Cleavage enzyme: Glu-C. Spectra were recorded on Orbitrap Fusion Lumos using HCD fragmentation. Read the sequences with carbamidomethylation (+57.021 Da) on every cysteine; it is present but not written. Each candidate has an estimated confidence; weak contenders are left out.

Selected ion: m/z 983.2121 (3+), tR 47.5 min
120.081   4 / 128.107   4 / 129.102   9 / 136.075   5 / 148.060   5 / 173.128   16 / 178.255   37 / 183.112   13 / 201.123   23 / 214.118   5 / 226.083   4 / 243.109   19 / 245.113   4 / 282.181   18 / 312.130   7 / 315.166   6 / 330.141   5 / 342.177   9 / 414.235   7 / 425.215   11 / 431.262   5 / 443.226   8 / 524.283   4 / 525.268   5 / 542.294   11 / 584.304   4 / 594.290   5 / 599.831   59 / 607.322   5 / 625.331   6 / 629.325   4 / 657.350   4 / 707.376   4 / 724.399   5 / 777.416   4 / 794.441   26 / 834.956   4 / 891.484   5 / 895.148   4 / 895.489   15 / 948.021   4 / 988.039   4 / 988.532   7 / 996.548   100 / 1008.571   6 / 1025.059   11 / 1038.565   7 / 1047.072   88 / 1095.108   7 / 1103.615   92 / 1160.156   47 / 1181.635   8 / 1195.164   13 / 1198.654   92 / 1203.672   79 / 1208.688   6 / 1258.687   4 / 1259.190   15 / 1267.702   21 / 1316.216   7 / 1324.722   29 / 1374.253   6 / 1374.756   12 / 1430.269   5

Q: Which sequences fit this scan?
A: VTVNQSLLTPLNLQIDPTIQRVRAEE
Reliability: 0.99

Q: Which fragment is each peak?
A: 148.060 y1 | 173.128 a2 | 183.112 b2-H2O | 201.123 b2 | 214.118 internal VN | 243.109 internal NQ | 282.181 b3-H2O | 312.130 internal NQS-H2O | 315.166 internal TVN | 330.141 internal NQS | 342.177 internal VNQ | 414.235 b4 | 443.226 internal TVNQ | 524.283 b5-H2O | 525.268 b5-NH3 | 542.294 b5 | 599.831 y10²⁺ | 629.325 b6 | 657.350 y11²⁺ | 724.399 b7-H2O | 891.484 y15²⁺ | 948.021 y16²⁺ | 988.039 y17-NH3²⁺ | 988.532 y17-NH3²⁺ iso1 | 996.548 y17²⁺ | 1038.565 y18-NH3²⁺ | 1047.072 y18²⁺ | 1095.108 y19-NH3²⁺ | 1103.615 y19²⁺ | 1160.156 y20²⁺ | 1181.635 y10-NH3 | 1195.164 y21-NH3²⁺ | 1198.654 y10 | 1203.672 y21²⁺ | 1258.687 y22-H2O²⁺ | 1259.190 y22-NH3²⁺ | 1267.702 y22²⁺ | 1316.216 y23-NH3²⁺ | 1324.722 y23²⁺ | 1374.253 y24²⁺ | 1374.756 y24²⁺ iso1